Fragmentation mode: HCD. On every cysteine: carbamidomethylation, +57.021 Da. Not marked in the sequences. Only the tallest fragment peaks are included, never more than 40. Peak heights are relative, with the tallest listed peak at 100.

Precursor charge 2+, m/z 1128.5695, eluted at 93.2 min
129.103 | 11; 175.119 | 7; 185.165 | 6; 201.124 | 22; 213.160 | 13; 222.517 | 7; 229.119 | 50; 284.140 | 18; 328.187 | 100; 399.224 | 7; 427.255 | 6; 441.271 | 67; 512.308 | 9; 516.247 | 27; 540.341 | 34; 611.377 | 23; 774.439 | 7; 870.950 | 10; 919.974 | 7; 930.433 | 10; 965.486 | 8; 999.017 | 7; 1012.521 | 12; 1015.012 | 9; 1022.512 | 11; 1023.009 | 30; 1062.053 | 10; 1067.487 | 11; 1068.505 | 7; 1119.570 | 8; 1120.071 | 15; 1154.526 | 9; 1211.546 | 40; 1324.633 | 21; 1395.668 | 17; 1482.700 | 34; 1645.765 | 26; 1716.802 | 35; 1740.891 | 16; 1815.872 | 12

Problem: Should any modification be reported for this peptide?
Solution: No, there is none to report.

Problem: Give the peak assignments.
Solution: y4 (516.247) | y7 +REE (930.433) | y8 +H (1067.487) | y9 +S (1154.526) | y10 +G (1211.546) | y11 +L (1324.633) | y12 +A (1395.668) | y13 +S (1482.700) | y14 +Y (1645.765) | y15 +A (1716.802) | y16 +V (1815.872) | b2 +DI (229.119) | b3 +V (328.187) | b4 +L (441.271) | b5 +V (540.341) | b6 +A (611.377) | b7 +Y (774.439) | b16 (1740.891) | b16²⁺ (870.950) | b18²⁺ +PW (1012.521) | b19²⁺ +V (1062.053) | a2 (201.124) | precursor-H2O²⁺ (1119.570) | internal IV-CO (185.165) | internal IV (213.160) | internal PW (284.140) | precursor-H2O²⁺ iso1 (1120.071)

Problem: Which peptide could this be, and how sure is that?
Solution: DIVLVAYSALGSHREEPWVD 0.99